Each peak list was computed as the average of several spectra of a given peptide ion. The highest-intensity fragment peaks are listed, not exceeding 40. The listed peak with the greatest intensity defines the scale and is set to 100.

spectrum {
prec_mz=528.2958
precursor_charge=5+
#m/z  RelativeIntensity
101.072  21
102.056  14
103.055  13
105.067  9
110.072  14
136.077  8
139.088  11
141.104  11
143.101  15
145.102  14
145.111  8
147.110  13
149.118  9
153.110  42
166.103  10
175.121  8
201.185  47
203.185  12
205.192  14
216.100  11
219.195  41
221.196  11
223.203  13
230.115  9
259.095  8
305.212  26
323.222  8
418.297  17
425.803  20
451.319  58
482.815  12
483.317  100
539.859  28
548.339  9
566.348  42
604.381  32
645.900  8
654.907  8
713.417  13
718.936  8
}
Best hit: [+304.2054]-LK[+304.2054]DLETQSQDGTFDK[+304.2054], 99%
Mods: an iTRAQ 8-plex tag on the N-terminus, an iTRAQ 8-plex tag on K2 and an iTRAQ 8-plex tag on K15; Chemical formula: C94[13C]21H189N28[15N]3O38; Calculated mass: 2636.4425 Da; Intensity explained: 55%; Cleavages seen: 10 of 14; Protein: Small ribosomal subunit protein uS2 (rpsB, P0A7V0); Position in protein: 114-128; Species: Escherichia coli
Assigned peaks: 101.072 is imm Q | 102.056 is imm E | 216.100 is int(QS) | 230.115 is int(TQ) | 305.212 is cleaved tag | 418.297 is b1 | 425.803 is b2++ | 451.319 is y1 | 483.317 is b3++ | 539.859 is b4++ | 548.339 is y2-H2O | 566.348 is y2 | 604.381 is b5++ | 645.900 is b6-H2O++ | 654.907 is b6++ | 713.417 is y3 | 718.936 is b7++

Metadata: The sample comes from Escherichia coli. Fragmented using HCD.